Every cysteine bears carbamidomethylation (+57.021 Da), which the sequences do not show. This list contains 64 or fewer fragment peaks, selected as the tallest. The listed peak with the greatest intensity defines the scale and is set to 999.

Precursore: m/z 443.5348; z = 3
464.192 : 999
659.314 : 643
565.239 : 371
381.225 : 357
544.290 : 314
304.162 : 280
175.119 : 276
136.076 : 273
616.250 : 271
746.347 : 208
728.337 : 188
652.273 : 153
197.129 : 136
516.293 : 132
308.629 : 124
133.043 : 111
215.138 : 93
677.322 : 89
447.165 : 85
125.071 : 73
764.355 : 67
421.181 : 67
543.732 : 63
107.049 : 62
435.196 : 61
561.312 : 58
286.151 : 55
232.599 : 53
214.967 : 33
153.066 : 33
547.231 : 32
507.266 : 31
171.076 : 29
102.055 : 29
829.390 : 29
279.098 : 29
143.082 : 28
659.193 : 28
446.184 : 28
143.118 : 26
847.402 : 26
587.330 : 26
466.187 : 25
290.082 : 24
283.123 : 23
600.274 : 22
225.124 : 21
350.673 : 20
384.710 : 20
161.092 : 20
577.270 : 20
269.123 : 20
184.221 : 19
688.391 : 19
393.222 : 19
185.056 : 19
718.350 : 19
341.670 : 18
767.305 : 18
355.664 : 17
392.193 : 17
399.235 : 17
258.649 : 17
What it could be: {"ELRYDSTCER": "99%"}
Modifications: only the fixed ones
Molecular formula: C53H85N17O21S
Precursor error: -0.1 ppm
Source protein: Complement component C8 alpha chain (C8A, P07357)
Residues the ladder does not order: none
Ion assignments: y1 +R at 175.12; y2 +E at 304.16; y3 +C at 464.19; y3²⁺ at 232.60; y4 +T at 565.24; y4²⁺ at 283.12; y5 +S at 652.27; y6 +D at 767.31; y8²⁺ +RY at 543.73; y9²⁺ +L at 600.27; b3 +ELR at 399.24; b5 +YD at 677.32; b6 +S at 764.36; y2-H2O at 286.15; y3-H2O at 446.18; y3-NH3 at 447.17; y4-H2O at 547.23; b2-H2O at 225.12; b3-H2O at 381.23; b4-H2O at 544.29; b5-H2O at 659.31; b6-H2O at 746.35; a1 at 102.06; a2 at 215.14; int. YD at 279.10; int. CE at 290.08; int. RYD at 435.20; immonium C(cam) at 133.04; immonium Y at 136.08

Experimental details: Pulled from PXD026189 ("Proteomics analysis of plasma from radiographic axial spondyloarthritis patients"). Species: Homo sapiens. Experimental condition: material: depleted plasma; treatment: adalimumab; clinical group: axial spondyloarthritis, responder. The protein sample was treated with trypsin for digestion. The instrument was Q Exactive HF.